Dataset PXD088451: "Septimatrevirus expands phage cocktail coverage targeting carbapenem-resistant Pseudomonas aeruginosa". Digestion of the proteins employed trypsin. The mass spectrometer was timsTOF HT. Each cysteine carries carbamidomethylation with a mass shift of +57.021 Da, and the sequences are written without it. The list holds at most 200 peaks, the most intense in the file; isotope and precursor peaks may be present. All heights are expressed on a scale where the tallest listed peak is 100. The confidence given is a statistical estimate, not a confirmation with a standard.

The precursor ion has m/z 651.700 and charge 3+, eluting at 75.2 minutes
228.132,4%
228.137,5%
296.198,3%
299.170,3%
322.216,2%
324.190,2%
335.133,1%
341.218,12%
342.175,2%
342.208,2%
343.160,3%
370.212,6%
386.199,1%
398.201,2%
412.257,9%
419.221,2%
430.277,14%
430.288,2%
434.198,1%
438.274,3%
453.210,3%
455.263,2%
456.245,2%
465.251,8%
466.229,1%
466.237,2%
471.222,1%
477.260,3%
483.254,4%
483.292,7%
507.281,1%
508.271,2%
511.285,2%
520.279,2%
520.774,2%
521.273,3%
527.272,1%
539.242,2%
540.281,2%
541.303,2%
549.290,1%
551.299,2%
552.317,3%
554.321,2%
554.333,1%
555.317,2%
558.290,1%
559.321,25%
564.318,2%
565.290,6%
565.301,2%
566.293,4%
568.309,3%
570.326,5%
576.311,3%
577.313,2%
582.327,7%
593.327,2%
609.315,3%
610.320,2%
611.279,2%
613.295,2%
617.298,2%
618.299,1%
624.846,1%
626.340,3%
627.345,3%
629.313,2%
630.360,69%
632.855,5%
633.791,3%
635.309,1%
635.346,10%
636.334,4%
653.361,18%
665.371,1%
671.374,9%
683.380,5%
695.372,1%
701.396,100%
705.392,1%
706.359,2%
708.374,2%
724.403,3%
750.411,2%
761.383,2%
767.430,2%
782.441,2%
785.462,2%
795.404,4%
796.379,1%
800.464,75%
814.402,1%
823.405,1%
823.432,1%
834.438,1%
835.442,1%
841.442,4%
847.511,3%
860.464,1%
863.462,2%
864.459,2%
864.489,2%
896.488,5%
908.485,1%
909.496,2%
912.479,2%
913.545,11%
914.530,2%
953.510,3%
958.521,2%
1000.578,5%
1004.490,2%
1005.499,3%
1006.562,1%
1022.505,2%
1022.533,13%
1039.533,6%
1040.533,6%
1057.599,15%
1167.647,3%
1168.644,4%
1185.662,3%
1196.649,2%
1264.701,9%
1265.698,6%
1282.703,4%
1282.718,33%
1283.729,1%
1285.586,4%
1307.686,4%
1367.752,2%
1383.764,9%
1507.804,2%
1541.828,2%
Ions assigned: 430.277 = y4+, 559.321 = y5+ +E, 630.360 = y6+ +A, 701.396 = y7+ +A, 800.464 = y8+ +V, 913.545 = y9+ +L, 1000.578 = y10+ +S, 1057.599 = y11+ +G, 1185.662 = y12+ +Q, 593.327 = y12++, 1282.718 = y13+ +P, 1383.764 = y14+ +T, 1541.828 = y16+ +AS, 228.132 = b2+ +IN, 341.218 = b3+ +L, 412.257 = b4+ +A, 483.292 = b5+ +A, 570.326 = b6+ +S, 671.374 = b7+ +T, 896.488 = b9+ +PQ, 953.510 = b10+ +G, 342.208 = y3-NH3+, 541.303 = y5-H2O+, 683.380 = y7-H2O+, 1167.647 = y12-H2O+, 1168.644 = y12-NH3+, 1264.701 = y13-H2O+, 632.855 = y13-H2O++, 324.190 = b3-NH3+, 552.317 = b6-H2O+, 653.361 = b7-H2O+, 750.411 = b8-H2O+, 1022.533 = b11-H2O+, 299.170 = int. NLA, 343.160 = int. AAEA, 370.212 = int. NLAA, 483.254 = int. PQGSL, 582.327 = int. PQGSLV, 1265.698 = y13-H2O+ isotope, 1283.729 = y13+ isotope
Candidate: INLAASTPQGSLVAAEAIAR
Chance of being right: 99%
Formula: C84H145N25O28 | Monoisotopic mass: 1952.0691 Da | Matched intensity: 70% | Cleavages seen: 15 of 19 | Source protein: Baseplate protein J-like barrel domain-containing protein (A0A6M4B7M4) | Neutral mass: 1952.078 Da | Termini: one end was not made by the enzyme | Residues the ladder does not order: I1-N2, A17-R20